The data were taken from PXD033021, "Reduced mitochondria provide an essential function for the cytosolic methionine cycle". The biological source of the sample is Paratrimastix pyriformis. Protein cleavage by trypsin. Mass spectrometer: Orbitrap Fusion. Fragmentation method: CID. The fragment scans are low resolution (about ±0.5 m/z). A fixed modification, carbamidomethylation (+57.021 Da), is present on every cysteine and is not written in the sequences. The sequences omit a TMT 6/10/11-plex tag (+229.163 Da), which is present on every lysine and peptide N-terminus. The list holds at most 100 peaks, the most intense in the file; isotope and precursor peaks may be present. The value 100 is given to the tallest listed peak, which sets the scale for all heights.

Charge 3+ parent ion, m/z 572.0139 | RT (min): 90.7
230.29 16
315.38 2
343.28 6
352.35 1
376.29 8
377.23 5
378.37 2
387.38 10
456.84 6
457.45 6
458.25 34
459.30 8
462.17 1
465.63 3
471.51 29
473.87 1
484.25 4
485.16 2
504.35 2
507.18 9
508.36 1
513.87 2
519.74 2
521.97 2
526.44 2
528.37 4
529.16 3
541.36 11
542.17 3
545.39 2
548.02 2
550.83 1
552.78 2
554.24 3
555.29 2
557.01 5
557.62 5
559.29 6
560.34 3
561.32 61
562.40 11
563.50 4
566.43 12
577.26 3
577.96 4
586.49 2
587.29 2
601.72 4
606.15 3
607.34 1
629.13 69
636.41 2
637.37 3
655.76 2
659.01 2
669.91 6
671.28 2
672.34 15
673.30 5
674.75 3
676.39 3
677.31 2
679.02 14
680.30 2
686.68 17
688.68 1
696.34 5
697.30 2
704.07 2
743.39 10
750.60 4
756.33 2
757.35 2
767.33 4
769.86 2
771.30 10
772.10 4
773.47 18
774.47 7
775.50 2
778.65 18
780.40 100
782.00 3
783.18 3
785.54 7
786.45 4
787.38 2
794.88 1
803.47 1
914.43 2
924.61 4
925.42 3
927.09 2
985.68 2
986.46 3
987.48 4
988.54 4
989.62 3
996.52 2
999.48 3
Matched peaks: [(343.28, "b(1)"), (376.29, "y(1)"), (387.38, "y(5)^2"), (458.25, "b(2)"), (459.30, "b(2) iso1"), (471.51, "b(6)^2"), (504.35, "y(2)"), (541.36, "b(3)-18"), (542.17, "b(3)-18 iso1"), (559.29, "b(3)"), (560.34, "b(3) iso1"), (561.32, "y(3)"), (562.40, "y(3) iso1"), (629.13, "y(9)^2"), (672.34, "b(4)"), (673.30, "b(4) iso1"), (676.39, "y(4)"), (686.68, "y(10)^2"), (773.47, "y(5)"), (774.47, "y(5) iso1"), (785.54, "b(5)"), (786.45, "b(5) iso1")]
Peptide matches:
* IN[+0.9840]TLIRPDGQK - secure, 99%
PTMs: deamidation on N2 | Elemental formula: C70[13C]8H134N18[15N]2O22 | Error: +0.5 ppm | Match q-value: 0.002 | Protein match: 60S ribosomal protein L25 (PAPYR_9730, A0ABQ8UET1) | Stretches of unproven order: none